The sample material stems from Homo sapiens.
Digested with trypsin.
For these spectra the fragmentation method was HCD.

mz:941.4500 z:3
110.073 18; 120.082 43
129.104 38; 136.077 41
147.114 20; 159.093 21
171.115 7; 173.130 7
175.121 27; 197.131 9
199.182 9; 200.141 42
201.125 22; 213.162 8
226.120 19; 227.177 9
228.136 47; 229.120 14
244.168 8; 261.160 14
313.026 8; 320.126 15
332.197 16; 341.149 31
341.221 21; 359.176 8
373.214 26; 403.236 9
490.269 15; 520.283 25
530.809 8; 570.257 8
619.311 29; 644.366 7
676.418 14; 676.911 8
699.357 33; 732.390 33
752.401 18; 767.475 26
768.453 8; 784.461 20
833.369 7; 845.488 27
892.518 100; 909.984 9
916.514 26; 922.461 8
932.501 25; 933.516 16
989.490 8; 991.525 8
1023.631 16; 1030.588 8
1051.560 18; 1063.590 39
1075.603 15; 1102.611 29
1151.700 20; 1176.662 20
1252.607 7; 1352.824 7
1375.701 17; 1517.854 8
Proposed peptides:
1) NLMDFDPQTDQ[Deamidated]PDQLFALLESAANK (35%)
2) NLMDFDPQ[Deamidated]TDQPDQLFALLESAANK (35%)
3) NLMDFDPQTDQPDQ[Deamidated]LFALLESAANK (20%)
4) NLMDFDPQTDQPDQLFALLESAANK at M+1 (5%)
Protein: Midasin (MDN1, Q9NU22)
Residues: 2609-2633
Observed mass: 2821.328 Da
Ion assignments, taking the likeliest candidate: 120.082 (Imm-F); 129.104 (y(1)-H2O); 147.114 (y(1)); 200.141 (a(2)); 228.136 (b(2)); 261.160 (y(2)); 332.197 (y(3)); 341.149 (int(DPQ)); 359.176 (b(3)); 403.236 (y(4)); 490.269 (y(5)); 619.311 (y(6)); 644.366 (y(12)-NH3 2+); 732.390 (y(7)); 833.369 (b(7)); 845.488 (y(8)); 916.514 (y(9)); 922.461 (y(17)-H2O 2+); 1063.590 (y(10)); 1176.662 (y(11))